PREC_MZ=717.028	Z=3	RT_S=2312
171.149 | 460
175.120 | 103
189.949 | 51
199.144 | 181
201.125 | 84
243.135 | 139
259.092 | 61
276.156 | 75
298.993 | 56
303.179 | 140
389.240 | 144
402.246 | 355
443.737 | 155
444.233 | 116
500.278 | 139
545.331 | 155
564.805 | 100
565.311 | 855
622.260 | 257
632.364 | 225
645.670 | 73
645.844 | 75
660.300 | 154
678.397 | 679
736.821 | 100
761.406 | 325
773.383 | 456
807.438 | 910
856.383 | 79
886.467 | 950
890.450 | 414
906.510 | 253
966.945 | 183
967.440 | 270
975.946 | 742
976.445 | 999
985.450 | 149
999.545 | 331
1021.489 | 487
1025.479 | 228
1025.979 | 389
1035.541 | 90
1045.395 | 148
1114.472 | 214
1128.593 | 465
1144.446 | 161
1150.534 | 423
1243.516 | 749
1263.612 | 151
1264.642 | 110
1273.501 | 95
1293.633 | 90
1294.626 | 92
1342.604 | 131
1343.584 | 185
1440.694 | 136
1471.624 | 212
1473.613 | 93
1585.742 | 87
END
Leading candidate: TREGTDLLLEMEESGVIEK
Estimated probability: 0.99
PTMs: none
Chemical formula: C90H153N23O35S
Calculated monoisotopic mass: 2148.0620 Da
Intensity explained: 33%
Bond coverage: 11 of 18
Protein match: ATP synthase subunit beta (atpD1, A0A0D8FYN2)
Location: 203-221
Stretches of unproven order: T1-D6, G15-V16, E18-K19
Fragment ions:
m/z 276.156: y(2)
m/z 389.240: y(3)
m/z 545.331: y(5)
m/z 632.364: y(6)
m/z 761.406: y(7)
m/z 890.450: y(8)
m/z 1021.489: y(9)
m/z 1150.534: y(10)
m/z 1263.612: y(11)
m/z 660.300: b(6)
m/z 773.383: b(7)
m/z 886.467: b(8)
m/z 443.737: b(8)²⁺
m/z 999.545: b(9)
m/z 500.278: b(9)²⁺
m/z 1128.593: b(10)
m/z 564.805: b(10)²⁺
Likely co-fragmented peptide: VVDEEHFEEEVELYVQR [z=3] - y(1) 175.120, b(2) 199.144, y(2) 303.179, y(3) 402.246, y(4) 565.311, y(5) 678.397, y(6) 807.438, b(7) 856.383, y(7) 906.510, b(9) 1114.472, b(10) 1243.516, y(10) 1293.633, b(12) 1471.624

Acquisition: Sample from Ferrimicrobium acidiphilum DSM 19497. Sample conditions: strain: DSM 19497; material: cells. Digestion protease: trypsin. Spectra from Orbitrap Fusion, fragmentation method HCD.